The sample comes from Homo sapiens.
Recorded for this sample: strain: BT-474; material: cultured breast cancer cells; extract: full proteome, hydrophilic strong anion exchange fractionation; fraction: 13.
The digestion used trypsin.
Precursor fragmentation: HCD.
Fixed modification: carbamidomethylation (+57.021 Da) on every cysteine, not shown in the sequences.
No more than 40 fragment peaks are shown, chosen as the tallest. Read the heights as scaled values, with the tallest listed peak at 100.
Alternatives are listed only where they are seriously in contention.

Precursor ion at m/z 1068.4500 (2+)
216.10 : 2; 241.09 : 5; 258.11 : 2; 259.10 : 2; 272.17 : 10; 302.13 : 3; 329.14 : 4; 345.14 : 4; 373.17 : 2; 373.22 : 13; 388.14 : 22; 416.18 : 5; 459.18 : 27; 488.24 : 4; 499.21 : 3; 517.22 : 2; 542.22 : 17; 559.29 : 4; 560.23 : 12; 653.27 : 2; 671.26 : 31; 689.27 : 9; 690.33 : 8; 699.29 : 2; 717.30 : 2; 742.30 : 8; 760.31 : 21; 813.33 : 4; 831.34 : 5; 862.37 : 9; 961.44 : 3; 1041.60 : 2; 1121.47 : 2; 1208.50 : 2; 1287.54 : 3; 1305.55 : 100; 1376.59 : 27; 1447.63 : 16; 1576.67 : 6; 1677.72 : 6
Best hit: [Carbamyl]-SQEATEAAPSCVGDMADTPR
Chance of being right: 0.99
Modified residues: carbamylation on the N-terminus | Molecular formula: C83H134N26O36S2 | Monoisotopic mass: 2134.8895 Da | Mass error: -1.9 ppm | Matched intensity: 94% | Cleavages seen: 16 of 19 | Protein match: Septin-9 (SEPTIN9, Q9UHD8) | Position in protein: 238-257 | Residues the ladder does not order: S1-Q2, G13-D14, P19-R20
Interpreted peaks: 272.17 (y2+) | 373.22 (y3+) | 488.24 (y4+) | 559.29 (y5+) | 690.33 (y6+) | 862.37 (y8+) | 961.44 (y9+) | 1121.47 (y10+) | 1208.50 (y11+) | 1305.55 (y12+) | 1376.59 (y13+) | 1447.63 (y14+) | 1576.67 (y15+) | 1677.72 (y16+) | 259.10 (b2+) | 388.14 (b3+) | 459.18 (b4+) | 560.23 (b5+) | 689.27 (b6+) | 760.31 (b7+) | 831.34 (b8+) | 1287.54 (y12-H2O+) | 241.09 (b2-H2O+) | 542.22 (b5-H2O+) | 671.26 (b6-H2O+) | 742.30 (b7-H2O+) | 813.33 (b8-H2O+) | 258.11 (int. QE) | 302.13 (int. EAT) | 329.14 (int. QEA) | 373.17 (int. ATEA)